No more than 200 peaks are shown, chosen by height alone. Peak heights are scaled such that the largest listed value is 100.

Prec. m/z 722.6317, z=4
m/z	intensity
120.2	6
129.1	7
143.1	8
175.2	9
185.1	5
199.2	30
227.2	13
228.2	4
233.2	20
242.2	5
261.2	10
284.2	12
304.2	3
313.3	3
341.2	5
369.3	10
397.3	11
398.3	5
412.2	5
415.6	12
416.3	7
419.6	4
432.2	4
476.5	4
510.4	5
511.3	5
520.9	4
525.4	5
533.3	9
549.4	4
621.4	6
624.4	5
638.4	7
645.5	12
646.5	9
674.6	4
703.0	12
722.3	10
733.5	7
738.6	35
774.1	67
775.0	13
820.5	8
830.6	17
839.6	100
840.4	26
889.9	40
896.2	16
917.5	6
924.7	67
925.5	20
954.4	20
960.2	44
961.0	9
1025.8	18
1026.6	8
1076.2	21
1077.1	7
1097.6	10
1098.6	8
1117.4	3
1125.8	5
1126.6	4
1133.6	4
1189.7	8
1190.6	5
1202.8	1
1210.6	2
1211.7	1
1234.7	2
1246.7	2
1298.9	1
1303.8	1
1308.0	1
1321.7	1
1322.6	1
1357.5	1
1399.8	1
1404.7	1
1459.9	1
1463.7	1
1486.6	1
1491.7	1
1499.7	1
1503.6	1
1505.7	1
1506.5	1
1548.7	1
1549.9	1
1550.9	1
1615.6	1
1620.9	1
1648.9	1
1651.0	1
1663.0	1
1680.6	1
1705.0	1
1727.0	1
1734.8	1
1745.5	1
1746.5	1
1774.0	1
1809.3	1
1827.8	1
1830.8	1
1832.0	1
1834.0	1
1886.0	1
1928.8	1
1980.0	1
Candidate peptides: {"LIGIIGAVTMAGIMAADRSESPSLTQER": 0.99}
Formula: C122H211N35O41S2
Precursor error: +1.2 ppm
Bonds covered: 23 of 27
Protein match: Fanconi anemia group D2 protein (FANCD2, Q9BXW9)
Protein positions: 572-599
Precursor neutral mass: 2886.498 Da
Residues the ladder does not order: G6-A7, S19-E20, S23-L24
Marked peaks:
| m/z | ion |
|---|---|
| 175.2 | y_1 |
| 304.2 | y_2 |
| 432.2 | y_3 |
| 533.3 | y_4 |
| 733.5 | y_6 |
| 830.6 | y_7 |
| 415.6 | y_7 2+ |
| 917.5 | y_8 |
| 1133.6 | y_10 |
| 645.5 | y_11 2+ |
| 703.0 | y_12 2+ |
| 738.6 | y_13 2+ |
| 774.1 | y_14 2+ |
| 839.6 | y_15 2+ |
| 896.2 | y_16 2+ |
| 924.7 | y_17 2+ |
| 960.2 | y_18 2+ |
| 1025.8 | y_19 2+ |
| 1076.2 | y_20 2+ |
| 1125.8 | y_21 2+ |
| 1189.7 | y_23 2+ |
| 227.2 | b_2 |
| 284.2 | b_3 |
| 397.3 | b_4 |
| 510.4 | b_5 |
| 638.4 | b_7 |
| 520.9 | b_11 2+ |
| 1097.6 | b_12 |
| 1210.6 | b_13 |
| 549.4 | b_6-H2O |
| 621.4 | b_7-NH3 |
| 820.5 | b_9-H2O |
| 199.2 | a_2 |
| 369.3 | a_4 or b_8 2+ |
| 1098.6 | b_12 isotope |
| 1211.7 | b_13 isotope |

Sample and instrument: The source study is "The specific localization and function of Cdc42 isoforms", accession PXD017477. Taxon: Homo sapiens. Conditions of this sample: strain: HEK; material: cell lysate; extract: GFP-Trap immunoprecipitation, on-bead trypsin/LysC digest; time: 2 days after transfection. Proteins were digested with trypsin. The measurements used Orbitrap Fusion as the mass spectrometer and HCD for fragmentation. Fragments were measured at unit resolution, so match them within 0.5 m/z.